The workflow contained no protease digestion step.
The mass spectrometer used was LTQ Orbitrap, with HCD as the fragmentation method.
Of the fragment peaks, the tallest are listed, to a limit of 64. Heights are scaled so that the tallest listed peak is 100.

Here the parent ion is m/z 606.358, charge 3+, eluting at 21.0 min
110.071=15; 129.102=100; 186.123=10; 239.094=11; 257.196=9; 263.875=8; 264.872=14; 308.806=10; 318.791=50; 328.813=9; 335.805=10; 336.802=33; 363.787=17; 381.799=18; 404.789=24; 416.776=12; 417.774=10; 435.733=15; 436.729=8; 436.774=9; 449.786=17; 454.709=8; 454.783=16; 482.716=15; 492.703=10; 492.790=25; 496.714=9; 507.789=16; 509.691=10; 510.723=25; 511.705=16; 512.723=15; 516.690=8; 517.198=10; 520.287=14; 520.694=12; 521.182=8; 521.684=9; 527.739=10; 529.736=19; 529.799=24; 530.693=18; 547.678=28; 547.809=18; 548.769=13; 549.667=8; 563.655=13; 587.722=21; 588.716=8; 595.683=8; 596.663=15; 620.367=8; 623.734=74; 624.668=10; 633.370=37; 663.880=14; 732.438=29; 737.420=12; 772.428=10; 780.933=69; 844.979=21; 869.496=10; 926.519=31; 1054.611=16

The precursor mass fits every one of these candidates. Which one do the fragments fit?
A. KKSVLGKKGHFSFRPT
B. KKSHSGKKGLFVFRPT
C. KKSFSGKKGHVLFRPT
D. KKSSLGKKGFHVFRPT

Candidate C. A count of matched b and y ions gives 6 for A, 6 for B, 13 for C and 6 for D.

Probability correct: 0.99
Interpreted peaks: imm. H (110.071), b2(2+) (129.102), b2 (257.196), y4 (520.287), y15(3+) (563.655), y11(2+) (620.367), y5 (633.370), y12(2+) (663.880), y6 (732.438), y13(2+) (737.420), y14(2+) (780.933), y15(2+) (844.979), y7 (869.496), y8 (926.519), y9 (1054.611)